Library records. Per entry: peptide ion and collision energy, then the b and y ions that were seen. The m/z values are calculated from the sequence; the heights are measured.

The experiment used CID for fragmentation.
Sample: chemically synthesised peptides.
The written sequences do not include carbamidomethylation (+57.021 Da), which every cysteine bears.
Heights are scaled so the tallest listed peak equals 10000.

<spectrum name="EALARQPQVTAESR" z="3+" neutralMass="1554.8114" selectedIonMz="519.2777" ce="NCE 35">
<mz>175.119 196.100 201.087 231.619 262.151 271.158 282.143 314.171 331.677 335.188 383.714 385.208 391.194 395.706 444.233 447.743 462.231 497.277 541.309 547.801 563.278 583.320 586.313 621.831 647.841 662.347 669.368 678.373 691.357 713.892 766.421 790.405 887.458 894.479 993.548 1015.517 1094.595</mz>
<intensity>55 5 468 63 774 12 1687 335 1113 29 1426 117 2607 9 6021 430 3787 1027 95 318 10000 192 6885 5620 298 5186 274 3328 62 77 3 352 525 19 17 7 4</intensity>
<annotation>"y1" "y3 2+" "b2" "y4 2+" "y2" "b5 2+" "y5 2+" "b3" "y6 2+" "b6 2+" "b7 2+" "b4" "y3" "y7 2+" "y8 2+" "b8 2+" "y4" "b9 2+" "b5" "b10 2+" "y5" "b11 2+" "y10 2+" "y11 2+" "b12 2+" "y6" "b6" "y12 2+" "b13 2+" "y13 2+" "b7" "y7" "y8" "b8" "b9" "y9" "b10"</annotation>
</spectrum>

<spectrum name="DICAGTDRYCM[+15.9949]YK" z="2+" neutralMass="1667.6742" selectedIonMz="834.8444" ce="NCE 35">
<mz>310.176 389.149 445.195 457.212 460.186 468.707 517.208 526.220 576.744 605.255 617.242 618.255 640.774 680.260 720.789 733.282 761.792 777.331 780.305 889.383 936.407 1051.434 1052.447 1152.481 1209.503 1212.477 1280.540 1359.513 1440.570 1522.576</mz>
<intensity>714 1076 291 600 411 151 354 178 96 376 787 327 704 558 3313 829 435 10000 998 672 3926 461 1315 900 1660 1277 1160 1372 285 1147</intensity>
<annotation>"y2" "b3" "b8 2+" "y3" "b4" "y6 2+" "b5" "y7 2+" "y8 2+" "y9 2+" "y4" "b6" "y10 2+" "b11 2+" "y11 2+" "b7" "b12 2+" "y12 2+" "y5" "b8" "y6" "y7" "b9" "y8" "y9" "b10" "y10" "b11" "y11" "b12"</annotation>
</spectrum>

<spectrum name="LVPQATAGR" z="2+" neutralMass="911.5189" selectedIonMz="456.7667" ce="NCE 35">
<mz>175.119 202.616 213.160 232.140 238.135 302.164 303.178 310.213 350.690 400.225 404.225 438.271 475.262 509.308 603.321 610.356 681.393 700.374 738.414 799.442</mz>
<intensity>12 1 365 19 1 2 32 10 10000 30 55 39 54 47 23 25 53 1300 12 11</intensity>
<annotation>"y1" "y4 2+" "b2" "y2" "y5 2+" "y6 2+" "y3" "b3" "y7 2+" "y8 2+" "y4" "b4" "y5" "b5" "y6" "b6" "b7" "y7" "b8" "y8"</annotation>
</spectrum>

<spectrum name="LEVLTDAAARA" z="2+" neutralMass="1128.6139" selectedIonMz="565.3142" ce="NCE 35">
<mz>230.137 243.134 246.156 317.193 338.175 342.202 388.230 394.717 444.251 455.286 459.267 508.772 520.790 556.334 574.294 671.361 675.342 742.398 788.426 813.435 884.472 887.495 1016.537 1040.573</mz>
<intensity>2 2632 648 999 27 2161 1058 37 466 1466 1047 79 10000 3330 1708 557 3940 523 2769 677 452 3477 70 10</intensity>
<annotation>"y5 2+" "b2" "y2" "y3" "y7 2+" "b3" "y4" "y8 2+" "y9 2+" "b4" "y5" "y10 2+" "b10 2+" "b5" "y6" "b6" "y7" "b7" "y8" "b8" "b9" "y9" "y10" "b10"</annotation>
</spectrum>

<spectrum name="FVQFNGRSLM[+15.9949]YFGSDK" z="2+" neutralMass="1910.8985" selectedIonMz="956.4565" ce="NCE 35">
<mz>349.172 375.203 406.193 468.738 522.271 525.280 532.242 553.262 598.798 610.292 636.314 638.803 680.329 693.336 695.825 716.325 753.864 769.359 782.374 825.890 833.388 849.437 863.360 882.922 883.404 936.469 976.444 1049.553 1063.476 1196.588 1219.578 1276.599 1359.651 1390.642 1506.720 1537.710 1563.741 1650.773 1665.769 1765.800</mz>
<intensity>1503 1929 7207 277 675 235 298 8076 684 164 748 299 1877 362 953 9966 861 3696 1234 119 10000 4011 3467 4487 4487 2795 693 7817 2316 9307 613 3269 7192 2050 8521 2262 2600 2083 526 3726</intensity>
<annotation>"y3" "b3" "y4" "b8 2+" "b4" "b9 2+" "y9 2+" "y5" "b10 2+" "y10 2+" "b5" "y11 2+" "b11 2+" "b6" "y12 2+" "y6" "b12 2+" "y13 2+" "b13 2+" "b14 2+" "y14 2+" "b7" "y7" "y15 2+" "b15 2+" "b8" "y8" "b9" "y9" "b10" "y10" "y11" "b11" "y12" "b12" "y13" "b13" "b14" "y14" "b15"</annotation>
</spectrum>